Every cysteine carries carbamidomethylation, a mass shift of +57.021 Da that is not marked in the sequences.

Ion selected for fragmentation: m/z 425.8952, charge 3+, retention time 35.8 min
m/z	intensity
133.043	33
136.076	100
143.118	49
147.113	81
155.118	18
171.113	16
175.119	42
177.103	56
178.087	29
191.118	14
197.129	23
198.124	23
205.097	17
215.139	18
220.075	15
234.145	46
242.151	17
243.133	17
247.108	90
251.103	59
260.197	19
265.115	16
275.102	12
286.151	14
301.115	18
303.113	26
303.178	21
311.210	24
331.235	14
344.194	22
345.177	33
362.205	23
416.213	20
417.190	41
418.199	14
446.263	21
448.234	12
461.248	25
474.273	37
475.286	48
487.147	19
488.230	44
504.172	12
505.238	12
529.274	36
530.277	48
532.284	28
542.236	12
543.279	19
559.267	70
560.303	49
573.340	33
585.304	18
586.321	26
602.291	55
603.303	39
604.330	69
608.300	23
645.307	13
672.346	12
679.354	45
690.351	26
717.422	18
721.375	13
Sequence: KQCAAIEIQSK
Certainty: almost certain
Elemental formula: C53H94N16O18S
Calculated monoisotopic mass: 1274.6653 Da
Precursor mass error: -1.2 ppm
Bond coverage: 8 of 10
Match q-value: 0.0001
Order not fixed by the main ion series: K1-C3
Interpreted peaks: immonium C(cam) at 133.04 | y1 at 147.11 | y2 at 234.15 | internal-CAA at 303.11 | y3-H2O at 344.19 | y3-NH3 at 345.18 | y3 at 362.21 | b3 at 417.19 | y4 at 475.29 | b4 at 488.23 | b5-NH3 at 542.24 | b5 at 559.27 | y5-H2O at 586.32 | y5 at 604.33 | b6 at 672.35 | y6 at 717.42

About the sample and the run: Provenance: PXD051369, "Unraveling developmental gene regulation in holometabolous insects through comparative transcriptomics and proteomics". The sample is from Bombyx mori. Conditions of this sample: material: whole animal; time: egg, freshly laid (white); stage: egg. The enzyme used for digestion was trypsin. MS2 spectra: HCD, acquired on Orbitrap Exploris 480.